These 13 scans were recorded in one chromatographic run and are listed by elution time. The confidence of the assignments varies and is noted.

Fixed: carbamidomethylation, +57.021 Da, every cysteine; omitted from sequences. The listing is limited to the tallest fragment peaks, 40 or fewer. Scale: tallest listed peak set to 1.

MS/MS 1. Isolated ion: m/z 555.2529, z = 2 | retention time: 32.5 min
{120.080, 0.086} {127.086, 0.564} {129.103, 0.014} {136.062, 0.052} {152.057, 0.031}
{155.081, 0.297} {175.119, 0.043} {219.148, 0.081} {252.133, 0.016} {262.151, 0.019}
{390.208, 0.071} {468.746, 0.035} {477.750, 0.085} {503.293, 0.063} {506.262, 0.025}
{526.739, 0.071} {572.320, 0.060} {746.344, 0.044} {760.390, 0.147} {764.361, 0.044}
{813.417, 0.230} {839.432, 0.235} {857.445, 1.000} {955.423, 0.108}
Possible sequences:
1) GPPSTS[+79.9663]LGASR (confidence 70%)
2) GPPS[+79.9663]TSLGASR (confidence 15%)
3) GPPST[+79.9663]SLGASR (confidence 10%)
Localization is not certain.
Peak identities (top candidate):
m/z 857.445: y9-H3PO4
m/z 127.086: a2
m/z 155.081: b2
m/z 760.390: y8-H3PO4
m/z 955.423: y9
m/z 477.750: y10-H3PO4(2+)
m/z 390.208: y4
m/z 526.739: y10(2+)
m/z 503.293: y5
m/z 175.119: y1
m/z 506.262: precursor-H3PO4(2+)
m/z 262.151: y2
m/z 252.133: b3

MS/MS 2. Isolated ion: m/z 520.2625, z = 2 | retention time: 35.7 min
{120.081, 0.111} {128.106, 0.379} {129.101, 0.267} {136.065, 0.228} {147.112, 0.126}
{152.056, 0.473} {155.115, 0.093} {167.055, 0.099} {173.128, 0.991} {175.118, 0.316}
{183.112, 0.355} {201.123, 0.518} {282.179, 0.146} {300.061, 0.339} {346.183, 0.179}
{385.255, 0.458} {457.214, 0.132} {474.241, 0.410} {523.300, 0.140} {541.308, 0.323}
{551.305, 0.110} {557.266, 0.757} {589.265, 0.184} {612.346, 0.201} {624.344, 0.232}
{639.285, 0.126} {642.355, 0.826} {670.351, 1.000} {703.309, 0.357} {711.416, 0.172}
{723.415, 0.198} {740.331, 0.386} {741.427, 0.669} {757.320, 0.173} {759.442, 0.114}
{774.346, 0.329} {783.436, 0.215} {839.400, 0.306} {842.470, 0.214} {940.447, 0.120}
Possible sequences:
1) VTVTSS[+79.9663]PIR (confidence 75%)
2) VTVTS[+79.9663]SPIR (confidence 25%)
Localization is not certain.
Peak identities (top candidate):
m/z 173.128: a2
m/z 642.355: y6-H3PO4
m/z 741.427: y7-H3PO4
m/z 201.123: b2
m/z 385.255: y3
m/z 740.331: y6
m/z 183.112: b2-H2O
m/z 541.308: y5-H3PO4
m/z 175.118: y1
m/z 839.400: y7
m/z 842.470: y8-H3PO4
m/z 282.179: b3-H2O
m/z 639.285: y5
m/z 940.447: y8

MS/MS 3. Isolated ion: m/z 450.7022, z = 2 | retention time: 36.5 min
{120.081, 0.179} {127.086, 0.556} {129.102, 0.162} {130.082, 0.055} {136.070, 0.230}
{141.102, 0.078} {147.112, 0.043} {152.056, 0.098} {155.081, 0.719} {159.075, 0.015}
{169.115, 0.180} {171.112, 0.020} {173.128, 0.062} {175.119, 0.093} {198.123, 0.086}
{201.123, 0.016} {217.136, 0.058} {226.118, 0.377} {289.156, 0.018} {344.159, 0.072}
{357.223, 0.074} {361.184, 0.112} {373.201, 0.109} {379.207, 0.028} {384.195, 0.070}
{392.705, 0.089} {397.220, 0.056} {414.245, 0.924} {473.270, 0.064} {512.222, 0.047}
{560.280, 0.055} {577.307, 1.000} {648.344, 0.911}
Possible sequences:
1) GPAYGLS[+79.9663]R (confidence 99%)
Explained intensity: 74%
Peak identities:
m/z 577.307: y5-H3PO4
m/z 414.245: y4-H3PO4
m/z 648.344: y6-H3PO4
m/z 155.081: b2
m/z 127.086: a2
m/z 226.118: b3
m/z 373.201: y7-H3PO4(2+)
m/z 175.119: y1
m/z 198.123: a3
m/z 357.223: y3-H3PO4
m/z 512.222: y4
m/z 171.112: internal GL
m/z 289.156: y5-H3PO4(2+)

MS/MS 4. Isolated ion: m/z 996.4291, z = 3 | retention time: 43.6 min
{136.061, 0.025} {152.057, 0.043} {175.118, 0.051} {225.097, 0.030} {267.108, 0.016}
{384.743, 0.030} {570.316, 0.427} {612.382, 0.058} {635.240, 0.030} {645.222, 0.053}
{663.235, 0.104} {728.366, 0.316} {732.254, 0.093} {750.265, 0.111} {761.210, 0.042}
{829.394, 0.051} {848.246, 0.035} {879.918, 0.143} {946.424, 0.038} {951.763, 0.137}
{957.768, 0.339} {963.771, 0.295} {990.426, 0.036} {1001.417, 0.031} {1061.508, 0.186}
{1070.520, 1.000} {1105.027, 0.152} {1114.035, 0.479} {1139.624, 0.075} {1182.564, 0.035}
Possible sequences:
1) [-17.0265]-QS[+79.9663]SEEHSPNGLTSDNSDGQGERPLNLR (confidence 45%)
2) [-17.0265]-QSS[+79.9663]EEHSPNGLTSDNSDGQGERPLNLR (confidence 45%)
Localization is not certain.
Peak identities (top candidate):
m/z 1070.520: y20(2+)
m/z 1114.035: y21(2+)
m/z 570.316: y10(2+)
m/z 728.366: y13(2+)
m/z 963.771: precursor-H3PO4(3+)
m/z 1061.508: y20-H2O(2+)
m/z 1105.027: y21-H2O(2+)
m/z 879.918: y16(2+)
m/z 750.265: b7-H3PO4
m/z 663.235: b6-H3PO4
m/z 1139.624: y10
m/z 612.382: y5
m/z 175.118: y1
m/z 829.394: y15(2+)
m/z 761.210: b6
m/z 990.426: precursor-H2O(3+)
m/z 848.246: b7
m/z 1182.564: y22(2+)
m/z 225.097: internal HS
m/z 384.743: y6(2+)
m/z 267.108: internal EH

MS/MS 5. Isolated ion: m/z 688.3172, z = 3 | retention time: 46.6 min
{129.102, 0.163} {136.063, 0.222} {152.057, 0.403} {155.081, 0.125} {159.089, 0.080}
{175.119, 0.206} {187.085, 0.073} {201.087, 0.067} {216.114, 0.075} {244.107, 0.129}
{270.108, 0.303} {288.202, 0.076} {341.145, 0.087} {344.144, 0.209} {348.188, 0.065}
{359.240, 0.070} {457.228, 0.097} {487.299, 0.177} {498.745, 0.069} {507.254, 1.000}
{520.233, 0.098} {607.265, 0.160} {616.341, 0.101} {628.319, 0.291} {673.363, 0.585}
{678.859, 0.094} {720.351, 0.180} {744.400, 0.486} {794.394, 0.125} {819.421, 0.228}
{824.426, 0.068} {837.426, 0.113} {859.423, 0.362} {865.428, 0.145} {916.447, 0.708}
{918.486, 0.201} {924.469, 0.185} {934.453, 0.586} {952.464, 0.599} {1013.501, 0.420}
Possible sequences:
1) GWLRDPS[+79.9663]ASPGDAGEQAIR (confidence 70%)
2) GWLRDPSAS[+79.9663]PGDAGEQAIR (confidence 30%)
Localization is not certain.
Peak identities (top candidate):
m/z 507.254: y10(2+)
m/z 916.447: y9
m/z 952.464: b9-H3PO4
m/z 673.363: y6
m/z 744.400: y7
m/z 1013.501: y10
m/z 859.423: y8
m/z 270.108: internal PGD
m/z 628.319: b5
m/z 175.119: y1
m/z 487.299: y4
m/z 865.428: b8-H3PO4
m/z 244.107: b2
m/z 155.081: internal PG
m/z 794.394: b7-H3PO4
m/z 616.341: y5
m/z 341.145: internal PGDA
m/z 159.089: immonium W
m/z 288.202: y2
m/z 216.114: a2
m/z 359.240: y3
m/z 498.745: y10-NH3(2+)
Likely also present: VDEIVVLSGDNSK, charge 2, m/z 687.86; its peaks: b3 344.144, y3 348.188, b4 457.228, y5 520.233, y6 607.265, y7 720.351, y8 819.421, y9 918.486

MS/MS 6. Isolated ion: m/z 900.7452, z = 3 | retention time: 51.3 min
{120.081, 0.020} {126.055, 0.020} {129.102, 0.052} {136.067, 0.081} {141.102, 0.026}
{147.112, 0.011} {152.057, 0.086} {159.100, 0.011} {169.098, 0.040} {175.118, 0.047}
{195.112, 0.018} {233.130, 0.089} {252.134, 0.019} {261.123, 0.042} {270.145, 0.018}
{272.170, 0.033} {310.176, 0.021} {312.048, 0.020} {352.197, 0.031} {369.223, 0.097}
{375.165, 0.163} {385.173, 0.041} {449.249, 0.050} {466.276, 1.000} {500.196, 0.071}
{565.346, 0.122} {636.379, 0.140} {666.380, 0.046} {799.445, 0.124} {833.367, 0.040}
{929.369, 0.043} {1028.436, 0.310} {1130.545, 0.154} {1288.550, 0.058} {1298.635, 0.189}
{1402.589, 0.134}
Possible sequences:
1) VKEEGY[+79.9663]ELPYNPATDDYAVPPPR (confidence 98%)
Explained intensity: 87%
Peak identities:
m/z 466.276: y4
m/z 1028.436: b8
m/z 1298.635: y12
m/z 375.165: internal PYN
m/z 1130.545: y10
m/z 636.379: y6
m/z 1402.589: b11
m/z 799.445: y7
m/z 565.346: y5
m/z 369.223: y3
m/z 233.130: internal PY-CO
m/z 500.196: internal PATDD
m/z 1288.550: b10
m/z 449.249: y4-NH3
m/z 175.118: y1
m/z 261.123: internal PY
m/z 385.173: internal PATD
m/z 169.098: internal PA
m/z 272.170: y2
m/z 352.197: y3-NH3
m/z 141.102: internal PA-CO
m/z 252.134: internal PAT-H2O
m/z 195.112: internal PP
m/z 270.145: internal PAT

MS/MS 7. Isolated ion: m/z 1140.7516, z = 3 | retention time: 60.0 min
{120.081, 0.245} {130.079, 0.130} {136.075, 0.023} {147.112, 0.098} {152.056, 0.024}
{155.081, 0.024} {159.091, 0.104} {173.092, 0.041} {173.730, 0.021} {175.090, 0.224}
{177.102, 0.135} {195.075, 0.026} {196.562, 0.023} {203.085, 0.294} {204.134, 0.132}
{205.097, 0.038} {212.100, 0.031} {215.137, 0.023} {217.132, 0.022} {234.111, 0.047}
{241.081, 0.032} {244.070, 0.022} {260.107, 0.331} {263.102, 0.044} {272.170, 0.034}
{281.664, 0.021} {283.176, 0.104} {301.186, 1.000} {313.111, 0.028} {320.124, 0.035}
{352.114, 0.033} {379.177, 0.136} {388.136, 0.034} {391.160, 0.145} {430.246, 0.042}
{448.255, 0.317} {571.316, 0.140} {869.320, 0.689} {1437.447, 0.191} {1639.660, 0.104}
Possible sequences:
1) MAGFDGSAWDEEEEEPPDHQY[+79.9663]Y[+79.9663]NDFPGK (confidence 80%)
Peak identities:
m/z 301.186: y3
m/z 869.320: y13(2+)
m/z 260.107: b3
m/z 448.255: y4
m/z 203.085: b2
m/z 120.081: immonium F
m/z 175.090: a2
m/z 391.160: internal AGFD
m/z 177.102: internal GF-CO
m/z 204.134: y2
m/z 159.091: immonium W
m/z 283.176: y3-H2O
m/z 147.112: y1
m/z 263.102: internal FD
m/z 430.246: y4-H2O
m/z 205.097: internal GF
m/z 320.124: internal GFD
m/z 388.136: internal EEE
m/z 155.081: internal PG
m/z 136.075: immonium Y

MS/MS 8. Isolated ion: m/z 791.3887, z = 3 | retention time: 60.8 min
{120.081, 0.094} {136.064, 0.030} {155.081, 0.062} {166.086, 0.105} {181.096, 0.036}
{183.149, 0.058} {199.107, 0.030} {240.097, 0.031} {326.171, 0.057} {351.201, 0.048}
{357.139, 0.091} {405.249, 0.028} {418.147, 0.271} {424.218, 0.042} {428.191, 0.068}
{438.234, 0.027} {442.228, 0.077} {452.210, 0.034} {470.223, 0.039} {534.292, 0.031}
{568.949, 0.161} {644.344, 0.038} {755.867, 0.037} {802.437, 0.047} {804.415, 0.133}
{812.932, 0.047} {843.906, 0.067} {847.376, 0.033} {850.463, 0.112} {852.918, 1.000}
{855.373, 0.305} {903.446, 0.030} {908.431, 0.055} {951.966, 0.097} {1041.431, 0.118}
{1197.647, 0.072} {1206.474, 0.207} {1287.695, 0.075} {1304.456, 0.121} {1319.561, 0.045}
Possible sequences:
1) DSGPLPTPPGVSLLGEPPKDY[+79.9663]R (confidence 90%)
Explained intensity: 60%
Peak identities:
m/z 852.918: y15(2+)
m/z 855.373: y6
m/z 418.147: y2
m/z 1041.431: y8
m/z 951.966: y17(2+)
m/z 357.139: b4
m/z 442.228: a5
m/z 428.191: y6(2+)
m/z 843.906: y15-H2O(2+)
m/z 155.081: internal GP
m/z 351.201: internal PPGV
m/z 470.223: b5
m/z 755.867: y13(2+)
m/z 181.096: internal PT-H2O
m/z 452.210: b5-H2O
m/z 903.446: y16(2+)
m/z 199.107: internal PT
m/z 438.234: internal PPKD

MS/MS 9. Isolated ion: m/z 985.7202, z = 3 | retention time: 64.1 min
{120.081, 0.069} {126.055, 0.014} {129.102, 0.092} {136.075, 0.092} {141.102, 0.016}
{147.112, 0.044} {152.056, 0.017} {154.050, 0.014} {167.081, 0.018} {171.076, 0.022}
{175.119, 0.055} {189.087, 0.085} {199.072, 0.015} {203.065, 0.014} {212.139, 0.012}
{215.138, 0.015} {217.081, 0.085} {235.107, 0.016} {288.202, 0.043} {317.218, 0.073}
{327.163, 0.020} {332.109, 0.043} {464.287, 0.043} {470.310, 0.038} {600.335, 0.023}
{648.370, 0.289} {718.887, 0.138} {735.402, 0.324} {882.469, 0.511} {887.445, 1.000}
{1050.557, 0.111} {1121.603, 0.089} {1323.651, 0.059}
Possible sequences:
1) SEDDS[+79.9663]AKFDSNEEDSAS[+79.9663]VFSPSFGLK (confidence 45%)
2) SEDDSAKFDS[+79.9663]NEEDSAS[+79.9663]VFSPSFGLK (confidence 25%)
3) SEDDS[+79.9663]AKFDSNEEDS[+79.9663]ASVFSPSFGLK (confidence 10%)
4) SEDDSAKFDS[+79.9663]NEEDS[+79.9663]ASVFSPSFGLK (confidence 5%)
Localization is not certain.
Peak identities (top candidate):
m/z 882.469: y8
m/z 735.402: y7
m/z 648.370: y6
m/z 1050.557: y10-H3PO4
m/z 129.102: y1-H2O
m/z 1121.603: y11-H3PO4
m/z 217.081: b2
m/z 189.087: a2
m/z 317.218: y3
m/z 120.081: immonium F
m/z 1323.651: y13-H3PO4
m/z 147.112: y1
m/z 332.109: b3
m/z 464.287: y4
m/z 235.107: internal FS
m/z 199.072: b2-H2O
m/z 203.065: internal DS

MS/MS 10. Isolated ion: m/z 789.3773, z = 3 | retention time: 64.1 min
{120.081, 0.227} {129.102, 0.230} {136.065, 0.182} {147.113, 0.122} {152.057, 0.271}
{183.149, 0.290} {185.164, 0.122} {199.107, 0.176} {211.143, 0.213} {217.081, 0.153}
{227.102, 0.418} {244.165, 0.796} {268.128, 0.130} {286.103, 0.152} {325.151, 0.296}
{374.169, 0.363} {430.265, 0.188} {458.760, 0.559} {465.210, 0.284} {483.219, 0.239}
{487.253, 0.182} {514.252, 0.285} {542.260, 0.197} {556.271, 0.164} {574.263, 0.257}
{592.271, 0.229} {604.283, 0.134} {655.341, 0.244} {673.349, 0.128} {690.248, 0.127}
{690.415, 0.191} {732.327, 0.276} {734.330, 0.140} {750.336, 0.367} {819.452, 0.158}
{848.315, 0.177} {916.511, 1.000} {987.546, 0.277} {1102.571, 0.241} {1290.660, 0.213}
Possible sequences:
1) SAPS[+79.9663]SAPSTPLSTDAPEFLSVPK (confidence 25%)
2) S[+79.9663]APSSAPSTPLSTDAPEFLSVPK (confidence 20%)
3) SAPSS[+79.9663]APSTPLSTDAPEFLSVPK (confidence 20%)
4) SAPSSAPST[+79.9663]PLSTDAPEFLSVPK (confidence 15%)
Localization is not certain.
Peak identities (top candidate):
m/z 916.511: y8
m/z 244.165: y2
m/z 458.760: y8(2+)
m/z 227.102: internal PE
m/z 374.169: internal PEF
m/z 325.151: b4-H3PO4
m/z 183.149: internal PL-CO
m/z 514.252: internal PLSTD
m/z 987.546: y9
m/z 1102.571: y10
m/z 483.219: b6-H3PO4
m/z 129.102: y1-H2O
m/z 120.081: immonium F
m/z 211.143: internal PL
m/z 1290.660: y12
m/z 690.415: y6
m/z 430.265: y4
m/z 487.253: internal PEFL
m/z 848.315: b9-H2O
m/z 199.107: internal TP
m/z 819.452: y7
m/z 217.081: internal TD
m/z 147.113: y1

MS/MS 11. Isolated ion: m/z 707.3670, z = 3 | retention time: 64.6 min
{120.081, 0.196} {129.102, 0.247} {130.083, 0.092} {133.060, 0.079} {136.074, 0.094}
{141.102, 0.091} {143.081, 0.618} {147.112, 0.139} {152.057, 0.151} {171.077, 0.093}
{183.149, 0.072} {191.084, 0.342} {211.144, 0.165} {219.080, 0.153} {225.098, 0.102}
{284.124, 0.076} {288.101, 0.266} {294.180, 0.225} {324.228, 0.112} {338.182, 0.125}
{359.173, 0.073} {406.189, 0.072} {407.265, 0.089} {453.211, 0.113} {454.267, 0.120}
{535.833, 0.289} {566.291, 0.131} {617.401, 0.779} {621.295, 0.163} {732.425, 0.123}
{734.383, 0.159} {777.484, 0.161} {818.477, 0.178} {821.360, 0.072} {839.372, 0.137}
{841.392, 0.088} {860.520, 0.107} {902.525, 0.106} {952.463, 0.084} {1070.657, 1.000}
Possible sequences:
1) SMS[+79.9663]VDLSHIPLKDPLLFK (confidence 90%)
2) SMSVDLS[+79.9663]HIPLKDPLLFK (confidence 5%)
Localization is not certain.
Explained intensity: 69%
Peak identities (top candidate):
m/z 1070.657: y9
m/z 617.401: y5
m/z 191.084: a2
m/z 535.833: y9(2+)
m/z 288.101: b3-H3PO4
m/z 129.102: y1-H2O
m/z 294.180: y2
m/z 120.081: immonium F
m/z 818.477: y14(2+)
m/z 211.144: internal IP
m/z 219.080: b2
m/z 147.112: y1
m/z 839.372: b8-H3PO4
m/z 338.182: internal LSH
m/z 732.425: y6
m/z 454.267: internal PLKD
m/z 453.211: internal DLSH
m/z 324.228: internal IPL
m/z 860.520: y7
m/z 902.525: y16-H3PO4(2+)
m/z 225.098: internal SH
m/z 407.265: y3
m/z 183.149: internal IP-CO

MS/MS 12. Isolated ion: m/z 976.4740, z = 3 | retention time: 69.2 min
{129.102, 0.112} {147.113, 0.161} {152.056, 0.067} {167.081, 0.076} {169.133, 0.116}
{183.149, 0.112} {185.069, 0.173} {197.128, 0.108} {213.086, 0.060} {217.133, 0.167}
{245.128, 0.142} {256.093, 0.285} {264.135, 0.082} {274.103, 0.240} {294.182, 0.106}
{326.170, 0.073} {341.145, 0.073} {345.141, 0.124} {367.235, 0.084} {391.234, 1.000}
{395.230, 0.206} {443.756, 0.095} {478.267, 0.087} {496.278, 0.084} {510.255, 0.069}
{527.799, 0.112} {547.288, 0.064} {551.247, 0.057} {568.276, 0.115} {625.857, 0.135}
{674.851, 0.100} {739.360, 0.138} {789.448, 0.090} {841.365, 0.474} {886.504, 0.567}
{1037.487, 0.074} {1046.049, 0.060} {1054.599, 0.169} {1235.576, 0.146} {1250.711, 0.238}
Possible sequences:
1) DSAAPSPIPGADNLSADPVVS[+79.9663]PPTSIPFK (confidence 90%)
Explained intensity: 76%
Peak identities:
m/z 391.234: y3
m/z 886.504: y8
m/z 256.093: b3-H2O
m/z 274.103: b3
m/z 1250.711: y12-H3PO4
m/z 395.230: y7(2+)
m/z 1054.599: y10-H3PO4
m/z 217.133: internal PF-CO
m/z 147.113: y1
m/z 245.128: internal PF
m/z 739.360: b8
m/z 625.857: y12-H3PO4(2+)
m/z 345.141: b4
m/z 169.133: internal PV-CO
m/z 568.276: y10-NH3(2+)
m/z 527.799: y10-H3PO4(2+)
m/z 129.102: y1-H2O
m/z 197.128: internal PV
m/z 294.182: y2
m/z 674.851: y12(2+)
m/z 443.756: y8(2+)
m/z 789.448: y7
m/z 478.267: y9-H3PO4(2+)
m/z 496.278: internal PPTSI
m/z 341.145: internal PGAD
m/z 1046.049: y21-H3PO4(2+)
m/z 213.086: internal DP

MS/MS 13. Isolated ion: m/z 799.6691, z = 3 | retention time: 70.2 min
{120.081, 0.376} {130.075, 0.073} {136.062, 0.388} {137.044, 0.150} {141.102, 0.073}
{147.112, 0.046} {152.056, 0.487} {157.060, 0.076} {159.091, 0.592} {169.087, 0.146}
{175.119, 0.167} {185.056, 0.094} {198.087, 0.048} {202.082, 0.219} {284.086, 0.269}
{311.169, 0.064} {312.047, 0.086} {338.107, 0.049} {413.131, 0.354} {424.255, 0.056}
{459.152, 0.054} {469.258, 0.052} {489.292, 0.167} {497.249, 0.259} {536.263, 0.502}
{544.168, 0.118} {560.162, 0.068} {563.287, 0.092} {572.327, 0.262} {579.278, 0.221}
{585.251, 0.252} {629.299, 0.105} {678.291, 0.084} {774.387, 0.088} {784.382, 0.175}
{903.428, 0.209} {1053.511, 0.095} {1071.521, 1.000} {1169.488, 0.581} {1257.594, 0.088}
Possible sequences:
1) SNGDFLAS[+79.9663]GLWPAESDT[+79.9663]WKR (confidence 75%)
2) SNGDFLAS[+79.9663]GLWPAES[+79.9663]DTWKR (confidence 10%)
Localization is not certain.
Peak identities (top candidate):
m/z 1071.521: y9-H3PO4
m/z 159.091: immonium W
m/z 1169.488: y9
m/z 536.263: y9-H3PO4(2+)
m/z 120.081: immonium F
m/z 572.327: y4-H3PO4
m/z 585.251: y9(2+)
m/z 202.082: b2
m/z 903.428: y7-H3PO4
m/z 489.292: y3
m/z 175.119: y1
m/z 629.299: y10-H3PO4(2+)
m/z 185.056: b2-NH3
m/z 1257.594: y10-H3PO4
m/z 774.387: y6-H3PO4
m/z 678.291: y10(2+)

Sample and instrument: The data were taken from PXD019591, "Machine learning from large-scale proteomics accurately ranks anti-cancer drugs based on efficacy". Sample from Homo sapiens. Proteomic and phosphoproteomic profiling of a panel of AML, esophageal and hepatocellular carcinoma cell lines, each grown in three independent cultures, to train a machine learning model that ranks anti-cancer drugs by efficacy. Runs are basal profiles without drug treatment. The sample: material: cancer cell line. Proteolysis: trypsin. Run on Q Exactive Plus.